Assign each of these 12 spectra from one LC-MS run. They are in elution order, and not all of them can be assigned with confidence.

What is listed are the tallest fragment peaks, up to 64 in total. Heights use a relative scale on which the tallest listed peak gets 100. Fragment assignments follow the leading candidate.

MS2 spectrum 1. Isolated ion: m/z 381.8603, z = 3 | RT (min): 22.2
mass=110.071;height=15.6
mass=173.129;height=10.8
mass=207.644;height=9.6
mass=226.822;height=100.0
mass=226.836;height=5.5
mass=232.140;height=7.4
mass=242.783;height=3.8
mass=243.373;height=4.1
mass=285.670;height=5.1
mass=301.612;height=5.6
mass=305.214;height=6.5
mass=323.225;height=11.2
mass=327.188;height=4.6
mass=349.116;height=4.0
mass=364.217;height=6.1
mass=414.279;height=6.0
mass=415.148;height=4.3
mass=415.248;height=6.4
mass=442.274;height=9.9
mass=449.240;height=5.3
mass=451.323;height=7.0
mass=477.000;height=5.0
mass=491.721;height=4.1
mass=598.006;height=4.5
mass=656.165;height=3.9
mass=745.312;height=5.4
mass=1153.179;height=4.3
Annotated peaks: none
Proposed sequence: no reliable match

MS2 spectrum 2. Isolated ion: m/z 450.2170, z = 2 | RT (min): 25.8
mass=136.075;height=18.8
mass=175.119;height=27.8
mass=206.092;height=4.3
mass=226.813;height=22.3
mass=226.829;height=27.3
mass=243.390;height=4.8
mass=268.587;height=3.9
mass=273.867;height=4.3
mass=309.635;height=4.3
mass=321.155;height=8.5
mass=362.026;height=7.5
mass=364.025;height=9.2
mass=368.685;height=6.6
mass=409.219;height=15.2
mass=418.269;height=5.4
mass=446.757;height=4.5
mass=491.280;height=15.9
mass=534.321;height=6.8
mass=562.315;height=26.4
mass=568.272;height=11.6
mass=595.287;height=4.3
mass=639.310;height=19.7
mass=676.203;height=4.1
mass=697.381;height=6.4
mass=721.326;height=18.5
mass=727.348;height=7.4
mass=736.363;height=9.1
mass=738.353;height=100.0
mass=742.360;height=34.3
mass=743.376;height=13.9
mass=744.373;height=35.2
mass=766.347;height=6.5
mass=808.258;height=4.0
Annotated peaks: none
Proposed sequence: none found

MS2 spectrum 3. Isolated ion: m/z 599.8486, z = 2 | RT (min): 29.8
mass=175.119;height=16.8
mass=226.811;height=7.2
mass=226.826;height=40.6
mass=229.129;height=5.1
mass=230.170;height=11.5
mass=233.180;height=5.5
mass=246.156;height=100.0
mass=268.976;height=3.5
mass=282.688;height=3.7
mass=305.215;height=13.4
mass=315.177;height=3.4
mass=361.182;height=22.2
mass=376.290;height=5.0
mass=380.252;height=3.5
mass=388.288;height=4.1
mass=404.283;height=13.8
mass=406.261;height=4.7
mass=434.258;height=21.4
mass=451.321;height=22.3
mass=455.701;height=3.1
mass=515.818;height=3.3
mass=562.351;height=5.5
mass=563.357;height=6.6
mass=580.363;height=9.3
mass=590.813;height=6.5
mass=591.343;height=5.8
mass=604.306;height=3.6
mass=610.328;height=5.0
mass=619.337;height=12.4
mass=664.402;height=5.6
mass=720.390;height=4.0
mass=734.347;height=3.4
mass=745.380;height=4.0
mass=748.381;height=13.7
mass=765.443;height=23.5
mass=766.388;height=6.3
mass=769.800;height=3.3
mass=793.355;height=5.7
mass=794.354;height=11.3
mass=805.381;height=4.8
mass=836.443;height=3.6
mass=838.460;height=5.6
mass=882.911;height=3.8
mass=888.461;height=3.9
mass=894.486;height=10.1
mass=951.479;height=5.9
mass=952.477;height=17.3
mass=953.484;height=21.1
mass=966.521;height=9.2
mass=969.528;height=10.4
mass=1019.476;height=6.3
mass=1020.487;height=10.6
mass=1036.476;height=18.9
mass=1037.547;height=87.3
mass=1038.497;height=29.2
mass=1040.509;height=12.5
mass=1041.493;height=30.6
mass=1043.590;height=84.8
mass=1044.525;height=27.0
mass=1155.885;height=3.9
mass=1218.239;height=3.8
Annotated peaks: none
Proposed sequence: no reliable match

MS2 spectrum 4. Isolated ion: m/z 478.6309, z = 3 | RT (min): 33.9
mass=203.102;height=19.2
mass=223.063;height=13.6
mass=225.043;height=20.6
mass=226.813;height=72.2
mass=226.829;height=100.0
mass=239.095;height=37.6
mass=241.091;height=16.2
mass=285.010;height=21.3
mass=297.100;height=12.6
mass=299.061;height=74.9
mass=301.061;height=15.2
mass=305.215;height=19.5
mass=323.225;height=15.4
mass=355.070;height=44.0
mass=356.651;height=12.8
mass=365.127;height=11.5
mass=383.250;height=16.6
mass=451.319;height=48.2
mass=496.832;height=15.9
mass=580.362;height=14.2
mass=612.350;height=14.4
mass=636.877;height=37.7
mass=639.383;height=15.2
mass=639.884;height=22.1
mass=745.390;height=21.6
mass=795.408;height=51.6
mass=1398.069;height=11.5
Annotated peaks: none
Proposed sequence: no reliable match

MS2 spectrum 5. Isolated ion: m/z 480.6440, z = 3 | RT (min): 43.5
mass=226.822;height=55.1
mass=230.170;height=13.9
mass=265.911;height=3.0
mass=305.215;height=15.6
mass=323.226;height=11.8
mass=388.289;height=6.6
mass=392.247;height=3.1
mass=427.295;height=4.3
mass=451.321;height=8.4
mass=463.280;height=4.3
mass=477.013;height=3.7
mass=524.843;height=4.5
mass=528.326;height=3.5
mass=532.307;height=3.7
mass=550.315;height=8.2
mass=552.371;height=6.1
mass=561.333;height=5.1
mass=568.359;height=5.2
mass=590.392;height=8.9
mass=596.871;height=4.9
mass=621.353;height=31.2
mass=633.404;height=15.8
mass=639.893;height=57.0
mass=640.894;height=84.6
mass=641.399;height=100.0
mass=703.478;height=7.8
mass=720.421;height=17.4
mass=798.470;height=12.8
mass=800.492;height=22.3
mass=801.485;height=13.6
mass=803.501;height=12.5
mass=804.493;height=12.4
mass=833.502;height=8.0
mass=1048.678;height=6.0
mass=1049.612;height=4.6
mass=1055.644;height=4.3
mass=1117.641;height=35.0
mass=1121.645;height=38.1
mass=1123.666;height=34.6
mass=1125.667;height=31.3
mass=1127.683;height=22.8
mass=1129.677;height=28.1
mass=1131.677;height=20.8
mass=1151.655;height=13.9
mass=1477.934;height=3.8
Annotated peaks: y7 = 1048.68, y7²⁺ = 524.84, b1 = 392.25, b2 = 463.28, b3 = 550.32, b4 = 621.35, b5 = 720.42, b6 = 833.50, b7²⁺ = 633.40, y2-NH3 = 590.39, y3-NH3 = 703.48, b3-H2O = 532.31, whole tag = 305.22
Proposed sequence: (+304.21)-SASAVLK(+304.21)R (strong, 90%)
Elemental formula: C51[13C]14H116N14[15N]4O17; Calculated monoisotopic mass: 1438.9117 Da; Share of listed intensity explained: 16%; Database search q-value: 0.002; Protein: Ribonuclease R (vacB, Q6MQN7)

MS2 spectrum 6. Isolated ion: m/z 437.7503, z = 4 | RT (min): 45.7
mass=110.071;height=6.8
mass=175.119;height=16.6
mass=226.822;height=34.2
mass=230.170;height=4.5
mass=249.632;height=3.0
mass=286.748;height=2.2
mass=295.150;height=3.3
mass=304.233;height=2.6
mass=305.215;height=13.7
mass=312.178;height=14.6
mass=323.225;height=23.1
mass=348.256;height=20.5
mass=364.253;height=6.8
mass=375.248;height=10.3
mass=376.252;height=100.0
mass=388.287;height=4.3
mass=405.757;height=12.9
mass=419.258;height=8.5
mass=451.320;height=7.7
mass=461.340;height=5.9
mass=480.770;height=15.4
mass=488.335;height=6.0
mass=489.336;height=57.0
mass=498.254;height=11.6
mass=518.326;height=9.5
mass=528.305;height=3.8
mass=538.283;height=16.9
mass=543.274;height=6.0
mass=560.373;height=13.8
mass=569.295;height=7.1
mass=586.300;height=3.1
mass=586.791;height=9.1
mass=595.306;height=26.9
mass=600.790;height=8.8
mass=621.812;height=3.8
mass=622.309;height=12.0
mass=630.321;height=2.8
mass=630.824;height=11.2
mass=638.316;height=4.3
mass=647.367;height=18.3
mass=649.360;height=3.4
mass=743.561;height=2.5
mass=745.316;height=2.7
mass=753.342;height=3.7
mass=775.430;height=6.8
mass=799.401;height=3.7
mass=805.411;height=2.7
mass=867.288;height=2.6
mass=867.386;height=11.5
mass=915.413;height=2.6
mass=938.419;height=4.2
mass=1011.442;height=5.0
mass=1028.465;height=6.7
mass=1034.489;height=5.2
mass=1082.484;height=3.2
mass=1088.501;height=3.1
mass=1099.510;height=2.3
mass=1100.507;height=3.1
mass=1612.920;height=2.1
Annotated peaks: none
Proposed sequence: no confident match

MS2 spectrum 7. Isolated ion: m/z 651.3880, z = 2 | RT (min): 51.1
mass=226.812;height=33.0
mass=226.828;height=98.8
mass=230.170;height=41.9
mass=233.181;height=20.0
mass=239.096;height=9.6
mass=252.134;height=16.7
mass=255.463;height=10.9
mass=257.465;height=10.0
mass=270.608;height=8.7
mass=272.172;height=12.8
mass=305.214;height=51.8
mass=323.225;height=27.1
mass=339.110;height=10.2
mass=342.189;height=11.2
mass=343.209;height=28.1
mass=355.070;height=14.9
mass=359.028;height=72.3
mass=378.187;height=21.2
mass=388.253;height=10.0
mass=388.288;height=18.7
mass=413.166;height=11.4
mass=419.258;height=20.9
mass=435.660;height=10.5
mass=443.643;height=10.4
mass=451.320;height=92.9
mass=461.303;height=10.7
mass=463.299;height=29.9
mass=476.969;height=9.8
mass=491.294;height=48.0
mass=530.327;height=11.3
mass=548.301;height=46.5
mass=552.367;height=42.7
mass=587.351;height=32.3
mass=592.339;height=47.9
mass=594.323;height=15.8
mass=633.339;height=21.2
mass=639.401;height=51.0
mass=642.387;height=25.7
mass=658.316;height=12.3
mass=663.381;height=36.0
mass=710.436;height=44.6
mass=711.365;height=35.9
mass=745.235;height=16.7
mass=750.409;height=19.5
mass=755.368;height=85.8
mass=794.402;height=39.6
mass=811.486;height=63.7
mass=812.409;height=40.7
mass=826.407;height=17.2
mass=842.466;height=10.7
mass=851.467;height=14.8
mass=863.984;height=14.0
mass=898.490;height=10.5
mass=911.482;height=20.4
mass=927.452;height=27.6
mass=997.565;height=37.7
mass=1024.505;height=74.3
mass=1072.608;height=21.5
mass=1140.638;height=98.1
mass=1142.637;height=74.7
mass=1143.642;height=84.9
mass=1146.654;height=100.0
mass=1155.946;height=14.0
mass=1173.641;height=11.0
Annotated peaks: y1 = 451.32, y2 = 552.37, b3 = 530.33, b4 = 587.35, b5 = 750.41, b6 = 851.47, precursor-H2O²⁺ = 642.39, whole tag = 305.21
Proposed sequence: (+304.21)-GPAGYTK(+304.21) (weak, 50%)

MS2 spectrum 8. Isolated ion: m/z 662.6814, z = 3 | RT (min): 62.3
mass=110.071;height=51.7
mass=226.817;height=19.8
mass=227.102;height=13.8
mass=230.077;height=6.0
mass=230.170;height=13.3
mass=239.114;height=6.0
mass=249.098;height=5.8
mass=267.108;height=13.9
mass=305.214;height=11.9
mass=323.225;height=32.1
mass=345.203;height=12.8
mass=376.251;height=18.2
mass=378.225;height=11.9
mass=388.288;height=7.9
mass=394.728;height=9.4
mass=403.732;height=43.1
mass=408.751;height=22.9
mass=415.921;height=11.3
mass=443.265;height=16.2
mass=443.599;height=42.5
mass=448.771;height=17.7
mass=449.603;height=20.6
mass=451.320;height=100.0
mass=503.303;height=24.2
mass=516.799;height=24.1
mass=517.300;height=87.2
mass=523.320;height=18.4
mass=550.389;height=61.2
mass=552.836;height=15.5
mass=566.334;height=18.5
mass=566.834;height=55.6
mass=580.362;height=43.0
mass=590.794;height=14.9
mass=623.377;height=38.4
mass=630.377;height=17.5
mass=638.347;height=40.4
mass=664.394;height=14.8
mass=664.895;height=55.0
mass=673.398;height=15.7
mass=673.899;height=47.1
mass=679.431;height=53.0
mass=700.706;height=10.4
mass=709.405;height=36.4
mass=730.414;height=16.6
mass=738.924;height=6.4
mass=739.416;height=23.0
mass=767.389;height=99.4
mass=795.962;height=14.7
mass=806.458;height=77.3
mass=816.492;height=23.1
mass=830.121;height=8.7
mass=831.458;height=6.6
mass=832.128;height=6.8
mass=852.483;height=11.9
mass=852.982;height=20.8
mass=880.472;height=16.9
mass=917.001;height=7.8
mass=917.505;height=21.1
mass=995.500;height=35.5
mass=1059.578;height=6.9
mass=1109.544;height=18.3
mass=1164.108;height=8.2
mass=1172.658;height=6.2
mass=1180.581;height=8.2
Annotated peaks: none
Proposed sequence: unknown

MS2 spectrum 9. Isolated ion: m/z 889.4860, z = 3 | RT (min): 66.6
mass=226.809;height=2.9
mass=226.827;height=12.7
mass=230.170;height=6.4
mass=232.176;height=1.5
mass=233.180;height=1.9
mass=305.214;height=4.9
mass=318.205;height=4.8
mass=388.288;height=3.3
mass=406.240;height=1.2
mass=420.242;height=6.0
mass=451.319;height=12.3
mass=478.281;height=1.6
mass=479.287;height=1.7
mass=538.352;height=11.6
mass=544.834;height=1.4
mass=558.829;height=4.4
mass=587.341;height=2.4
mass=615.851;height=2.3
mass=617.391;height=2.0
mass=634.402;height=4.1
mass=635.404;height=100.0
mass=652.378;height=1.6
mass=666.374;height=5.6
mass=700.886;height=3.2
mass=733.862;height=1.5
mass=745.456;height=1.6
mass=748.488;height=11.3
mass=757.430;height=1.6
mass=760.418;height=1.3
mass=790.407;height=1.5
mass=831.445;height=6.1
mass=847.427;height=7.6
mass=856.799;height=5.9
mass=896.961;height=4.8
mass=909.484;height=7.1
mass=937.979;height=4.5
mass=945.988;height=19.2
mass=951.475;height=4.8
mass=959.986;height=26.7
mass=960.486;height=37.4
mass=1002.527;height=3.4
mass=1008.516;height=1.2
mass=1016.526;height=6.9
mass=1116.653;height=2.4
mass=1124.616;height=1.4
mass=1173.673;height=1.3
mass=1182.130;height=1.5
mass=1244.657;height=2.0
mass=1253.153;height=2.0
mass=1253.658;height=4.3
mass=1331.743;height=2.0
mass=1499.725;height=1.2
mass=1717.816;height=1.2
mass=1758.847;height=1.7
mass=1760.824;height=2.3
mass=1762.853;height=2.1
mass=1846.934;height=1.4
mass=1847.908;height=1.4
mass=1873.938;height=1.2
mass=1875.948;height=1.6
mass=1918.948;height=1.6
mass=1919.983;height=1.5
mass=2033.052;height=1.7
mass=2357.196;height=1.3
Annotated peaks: none
Proposed sequence: no reliable match

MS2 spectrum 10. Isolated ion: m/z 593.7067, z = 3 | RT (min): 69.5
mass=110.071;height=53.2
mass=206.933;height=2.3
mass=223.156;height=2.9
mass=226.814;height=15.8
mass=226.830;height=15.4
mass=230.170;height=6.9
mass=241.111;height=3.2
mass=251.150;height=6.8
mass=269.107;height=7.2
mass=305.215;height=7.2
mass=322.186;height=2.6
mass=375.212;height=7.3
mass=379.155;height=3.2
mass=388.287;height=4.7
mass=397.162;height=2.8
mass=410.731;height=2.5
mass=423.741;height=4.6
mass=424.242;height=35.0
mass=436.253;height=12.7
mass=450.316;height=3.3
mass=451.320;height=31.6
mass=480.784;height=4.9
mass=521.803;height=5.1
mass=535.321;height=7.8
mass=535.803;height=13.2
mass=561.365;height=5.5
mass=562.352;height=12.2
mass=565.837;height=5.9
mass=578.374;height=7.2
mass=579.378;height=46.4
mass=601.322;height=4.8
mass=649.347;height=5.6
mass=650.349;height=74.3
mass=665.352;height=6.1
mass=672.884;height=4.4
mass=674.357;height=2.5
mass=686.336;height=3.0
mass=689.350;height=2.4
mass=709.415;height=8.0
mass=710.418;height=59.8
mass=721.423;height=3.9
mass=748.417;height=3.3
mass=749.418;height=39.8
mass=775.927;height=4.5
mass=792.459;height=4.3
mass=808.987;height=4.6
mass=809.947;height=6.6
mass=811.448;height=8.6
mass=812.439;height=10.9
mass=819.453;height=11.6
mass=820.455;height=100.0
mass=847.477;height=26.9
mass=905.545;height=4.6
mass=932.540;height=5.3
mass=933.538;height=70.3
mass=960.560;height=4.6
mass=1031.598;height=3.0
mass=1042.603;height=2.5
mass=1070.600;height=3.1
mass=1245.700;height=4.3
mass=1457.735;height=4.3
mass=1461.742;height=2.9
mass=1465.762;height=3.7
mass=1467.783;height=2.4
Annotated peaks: none
Proposed sequence: not identified
Several fragments fit a peptide of similar m/z: (+304.21)-MVDVALHMQK(+304.21) (3+, m/z 594.01): y1 = 451.32, b2 = 535.32, y2 = 579.38, b3 = 650.35, y3 = 710.42, b4 = 749.42, b5 = 820.46, y4 = 847.48, b6 = 933.54, y5 = 960.56, y6 = 1031.60, b7 = 1070.60, y8 = 1245.70

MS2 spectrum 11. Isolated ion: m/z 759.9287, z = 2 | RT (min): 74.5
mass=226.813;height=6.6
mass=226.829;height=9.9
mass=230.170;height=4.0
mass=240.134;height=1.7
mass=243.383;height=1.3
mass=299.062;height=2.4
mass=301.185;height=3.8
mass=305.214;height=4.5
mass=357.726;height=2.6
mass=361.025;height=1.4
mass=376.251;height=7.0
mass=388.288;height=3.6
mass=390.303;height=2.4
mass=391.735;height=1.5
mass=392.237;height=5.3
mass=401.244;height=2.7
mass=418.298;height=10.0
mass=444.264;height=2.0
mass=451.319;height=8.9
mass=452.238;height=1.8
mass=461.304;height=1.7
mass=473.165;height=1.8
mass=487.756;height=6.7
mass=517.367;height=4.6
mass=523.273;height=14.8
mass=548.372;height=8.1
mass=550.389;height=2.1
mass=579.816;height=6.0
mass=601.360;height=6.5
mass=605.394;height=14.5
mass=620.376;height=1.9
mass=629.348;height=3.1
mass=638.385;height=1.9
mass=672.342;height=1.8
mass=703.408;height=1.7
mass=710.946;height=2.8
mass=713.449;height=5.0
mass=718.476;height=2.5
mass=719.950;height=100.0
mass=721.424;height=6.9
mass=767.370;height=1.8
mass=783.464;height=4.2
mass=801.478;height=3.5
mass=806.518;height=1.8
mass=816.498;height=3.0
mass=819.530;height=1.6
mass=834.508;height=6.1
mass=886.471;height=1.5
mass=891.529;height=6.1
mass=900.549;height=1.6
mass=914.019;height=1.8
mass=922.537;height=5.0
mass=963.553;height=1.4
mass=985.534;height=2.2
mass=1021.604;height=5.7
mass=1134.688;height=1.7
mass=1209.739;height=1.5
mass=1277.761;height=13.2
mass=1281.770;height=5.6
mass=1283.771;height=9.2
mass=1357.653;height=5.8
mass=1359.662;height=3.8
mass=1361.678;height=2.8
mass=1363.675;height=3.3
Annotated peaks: none
Proposed sequence: none found

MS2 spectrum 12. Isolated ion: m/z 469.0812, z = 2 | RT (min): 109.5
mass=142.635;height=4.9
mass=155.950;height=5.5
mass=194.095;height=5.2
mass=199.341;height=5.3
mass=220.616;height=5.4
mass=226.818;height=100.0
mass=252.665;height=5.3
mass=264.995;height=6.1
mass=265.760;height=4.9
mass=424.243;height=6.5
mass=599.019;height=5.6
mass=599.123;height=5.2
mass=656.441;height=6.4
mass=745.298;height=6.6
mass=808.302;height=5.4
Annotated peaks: none
Proposed sequence: unidentified

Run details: The sample was obtained from Bdellovibrio bacteriovorus HD100. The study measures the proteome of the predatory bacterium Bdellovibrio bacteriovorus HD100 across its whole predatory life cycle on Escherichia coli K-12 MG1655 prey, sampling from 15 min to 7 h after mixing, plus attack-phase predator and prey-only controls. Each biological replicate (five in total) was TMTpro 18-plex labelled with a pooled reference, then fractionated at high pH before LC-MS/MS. The sample: strain: HD100 and K-12 MG1655; material: cell pellet; genotype: wild type; medium: Ca/HEPES buffer. The protease used was trypsin. The instrument was Orbitrap Fusion Lumos.